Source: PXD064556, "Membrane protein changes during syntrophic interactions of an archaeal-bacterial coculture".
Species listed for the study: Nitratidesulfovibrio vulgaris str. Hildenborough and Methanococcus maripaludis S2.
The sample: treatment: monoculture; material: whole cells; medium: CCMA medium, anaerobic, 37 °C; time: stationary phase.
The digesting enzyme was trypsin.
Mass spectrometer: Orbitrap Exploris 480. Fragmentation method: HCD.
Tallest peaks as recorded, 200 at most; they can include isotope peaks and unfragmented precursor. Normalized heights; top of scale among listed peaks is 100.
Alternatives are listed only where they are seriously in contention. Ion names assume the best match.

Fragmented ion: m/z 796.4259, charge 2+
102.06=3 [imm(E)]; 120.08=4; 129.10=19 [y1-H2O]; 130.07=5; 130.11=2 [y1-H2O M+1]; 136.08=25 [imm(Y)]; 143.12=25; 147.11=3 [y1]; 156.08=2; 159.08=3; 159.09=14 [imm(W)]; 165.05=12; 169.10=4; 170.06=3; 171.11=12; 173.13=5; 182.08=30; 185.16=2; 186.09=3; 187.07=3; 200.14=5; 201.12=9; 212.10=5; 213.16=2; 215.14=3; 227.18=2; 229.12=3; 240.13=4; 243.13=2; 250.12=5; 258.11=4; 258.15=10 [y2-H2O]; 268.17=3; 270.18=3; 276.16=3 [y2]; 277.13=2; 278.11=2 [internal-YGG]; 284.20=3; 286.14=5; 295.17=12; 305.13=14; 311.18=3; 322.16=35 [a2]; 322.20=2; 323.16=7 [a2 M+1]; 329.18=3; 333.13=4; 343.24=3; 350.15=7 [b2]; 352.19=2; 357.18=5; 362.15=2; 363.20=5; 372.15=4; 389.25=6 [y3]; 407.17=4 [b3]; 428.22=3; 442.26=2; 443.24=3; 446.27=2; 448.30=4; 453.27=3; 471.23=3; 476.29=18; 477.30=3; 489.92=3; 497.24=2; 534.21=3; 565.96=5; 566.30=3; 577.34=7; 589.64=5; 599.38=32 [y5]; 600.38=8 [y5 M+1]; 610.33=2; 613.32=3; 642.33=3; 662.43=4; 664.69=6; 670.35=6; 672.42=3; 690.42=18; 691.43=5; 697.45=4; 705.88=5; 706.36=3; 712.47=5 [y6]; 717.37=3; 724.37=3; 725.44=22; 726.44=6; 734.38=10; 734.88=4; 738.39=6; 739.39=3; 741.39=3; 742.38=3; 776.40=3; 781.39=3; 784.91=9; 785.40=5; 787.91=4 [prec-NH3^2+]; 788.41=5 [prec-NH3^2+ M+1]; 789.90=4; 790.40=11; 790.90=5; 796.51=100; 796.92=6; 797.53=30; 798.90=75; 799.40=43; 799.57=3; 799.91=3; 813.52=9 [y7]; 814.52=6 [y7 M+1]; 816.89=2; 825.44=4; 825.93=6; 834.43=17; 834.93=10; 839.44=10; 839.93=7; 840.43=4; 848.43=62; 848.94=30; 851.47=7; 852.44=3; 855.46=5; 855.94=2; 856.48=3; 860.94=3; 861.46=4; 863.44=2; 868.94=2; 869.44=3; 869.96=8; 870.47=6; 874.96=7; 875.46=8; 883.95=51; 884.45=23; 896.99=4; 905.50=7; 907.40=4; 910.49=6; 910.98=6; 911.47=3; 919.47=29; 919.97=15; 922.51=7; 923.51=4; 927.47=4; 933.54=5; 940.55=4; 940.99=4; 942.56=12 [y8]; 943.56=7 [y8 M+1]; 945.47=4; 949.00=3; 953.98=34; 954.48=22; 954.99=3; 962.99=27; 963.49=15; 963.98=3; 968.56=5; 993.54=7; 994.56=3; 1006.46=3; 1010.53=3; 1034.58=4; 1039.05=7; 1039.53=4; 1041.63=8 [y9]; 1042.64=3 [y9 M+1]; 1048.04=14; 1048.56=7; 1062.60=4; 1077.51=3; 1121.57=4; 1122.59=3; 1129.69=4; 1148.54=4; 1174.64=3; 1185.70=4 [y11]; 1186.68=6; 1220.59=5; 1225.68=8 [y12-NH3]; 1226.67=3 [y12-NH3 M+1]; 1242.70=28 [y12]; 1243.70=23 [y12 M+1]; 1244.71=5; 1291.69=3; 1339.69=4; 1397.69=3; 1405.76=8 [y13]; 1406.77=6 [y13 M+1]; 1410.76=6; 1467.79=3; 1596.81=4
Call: WYGGSVETLPLLEK
Assignment confidence: 99%
Molecular formula: C75H114N16O22
Share of listed intensity explained: 19%
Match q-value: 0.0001
From protein: LL-diaminopimelate aminotransferase (dapL, Q6LX26)
Position in protein: 149-162
Organism: Methanococcus maripaludis
Precursor neutral mass: 1590.837 Da
Likely co-fragmented peptide: KAYITLKDEYNAGEVAASLGIY, charge 3, m/z 797.08; its peaks: y1 182.08, b2 200.14, y2 295.17, y3 352.19, b3 363.20, b4 476.29, b5 577.34, b6 690.42